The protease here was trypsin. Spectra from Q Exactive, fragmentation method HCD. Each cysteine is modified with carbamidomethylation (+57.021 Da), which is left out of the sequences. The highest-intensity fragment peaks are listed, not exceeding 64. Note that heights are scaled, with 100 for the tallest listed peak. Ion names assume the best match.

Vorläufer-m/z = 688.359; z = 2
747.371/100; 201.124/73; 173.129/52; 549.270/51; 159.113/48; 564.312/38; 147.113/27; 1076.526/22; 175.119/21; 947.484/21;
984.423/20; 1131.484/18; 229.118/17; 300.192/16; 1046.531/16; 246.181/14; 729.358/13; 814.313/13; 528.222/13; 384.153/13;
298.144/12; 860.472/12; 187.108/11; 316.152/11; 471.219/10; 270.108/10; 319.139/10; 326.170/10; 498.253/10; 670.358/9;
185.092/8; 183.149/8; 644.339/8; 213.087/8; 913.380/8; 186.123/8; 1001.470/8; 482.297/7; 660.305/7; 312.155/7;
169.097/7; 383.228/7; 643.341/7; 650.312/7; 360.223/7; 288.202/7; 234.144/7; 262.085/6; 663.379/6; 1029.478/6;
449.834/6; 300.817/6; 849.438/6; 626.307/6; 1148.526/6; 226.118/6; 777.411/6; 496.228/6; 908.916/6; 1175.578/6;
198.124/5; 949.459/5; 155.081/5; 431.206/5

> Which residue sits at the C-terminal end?
Residue: lysine (K).

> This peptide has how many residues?
It has 13 residues.

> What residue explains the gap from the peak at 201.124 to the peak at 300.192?
The spacing comes out at 99.068. That corresponds to valine (V), residue mass 99.068.

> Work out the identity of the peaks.
y1 at 147.113, y2 at 234.144, y5 at 549.270, y6 at 650.312, y7 at 747.371, y9 at 947.484, y10 at 1076.526, b2 at 201.124, b3 at 300.192, y7-H2O at 729.358, b5-H2O at 498.253, a2 at 173.129, internal PS at 185.092, internal VE at 229.118, internal VES at 316.152

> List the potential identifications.
SLVESIPTPSMSK
Confidence: 99%

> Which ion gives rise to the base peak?
Ion y7 is the peak at m/z 747.371: the last 7 residues (PTPSMSK), charge 1+.

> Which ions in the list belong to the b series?
b2 and b3.

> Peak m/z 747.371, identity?
The m/z 747.371 peak is y7, meaning the last 7 residues (PTPSMSK), charge 1+.